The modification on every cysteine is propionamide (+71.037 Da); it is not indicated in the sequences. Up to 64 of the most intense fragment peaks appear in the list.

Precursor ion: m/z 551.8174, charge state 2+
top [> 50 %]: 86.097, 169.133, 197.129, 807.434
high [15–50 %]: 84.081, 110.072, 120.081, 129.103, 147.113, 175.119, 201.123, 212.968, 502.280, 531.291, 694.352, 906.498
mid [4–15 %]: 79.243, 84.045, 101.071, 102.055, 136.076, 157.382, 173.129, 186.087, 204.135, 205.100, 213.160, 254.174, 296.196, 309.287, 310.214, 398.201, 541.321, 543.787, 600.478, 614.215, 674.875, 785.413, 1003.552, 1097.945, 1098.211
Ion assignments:
y1: 175.119
y4: 531.291
y5: 694.352
y6: 807.434
y7: 906.498
y8: 1003.552
y8++: 502.280
b2: 197.129
b3: 296.196
a2: 169.133
internal VL: 213.160
internal PVL: 310.214
immonium E-H2O: 84.045
immonium L/I: 86.097
immonium Q: 101.071
immonium E: 102.055
immonium Y: 136.076
Best match: VPVLYQVER
Conf.: high
Modified residues: none
Chemical formula: C51H83N13O14
Theoretical neutral mass: 1101.6182 Da
Bonds covered: 6 of 8
Protein's organism: Bos taurus

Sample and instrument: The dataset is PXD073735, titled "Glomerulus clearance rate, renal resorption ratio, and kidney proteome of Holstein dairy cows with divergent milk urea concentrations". Source species: Bos taurus. Experimental condition: strain: German Holstein; material: kidney cortex and medulla; medium: total mixed ration, 15% crude protein. Digestion enzyme: trypsin. The measurements were made on Q Exactive HF.